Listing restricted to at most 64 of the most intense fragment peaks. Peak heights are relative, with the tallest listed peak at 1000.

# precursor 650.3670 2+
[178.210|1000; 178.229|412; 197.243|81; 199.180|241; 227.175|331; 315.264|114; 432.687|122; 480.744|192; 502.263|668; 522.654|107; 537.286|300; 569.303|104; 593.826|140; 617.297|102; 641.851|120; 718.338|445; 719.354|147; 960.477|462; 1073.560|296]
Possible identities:
- LLLK[GG]TDPTER (confidence 0.99)
Monoisotopic mass: 1298.7194 Da
Error: +0.0 ppm
Backbone bonds with an ion: 5 of 9
From protein: MAP kinase-activated protein kinase 3 (MAPKAPK3, Q16644)
Protein positions: 283-292
Order not shown by the fragments: T5-D6, P7-R10
Assigned peaks:
  502.263 y_4
  960.477 y_7
  718.338 y_6
  227.175 b_2
  537.286 y_8 2+
  1073.560 y_8
  199.180 a_2
  480.744 y_7 2+
  593.826 y_9 2+
  641.851 precursor-NH3 2+

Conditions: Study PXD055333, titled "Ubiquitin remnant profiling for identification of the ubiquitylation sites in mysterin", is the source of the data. organism=Homo sapiens. Experimental condition: strain: HEK293T; material: cells; genotype: mysterin wild type overexpression; extract: K-ε-GG ubiquitin remnant peptide enrichment. The enzyme used for digestion was trypsin. Spectra were acquired by HCD fragmentation; the instrument was Orbitrap Fusion Lumos.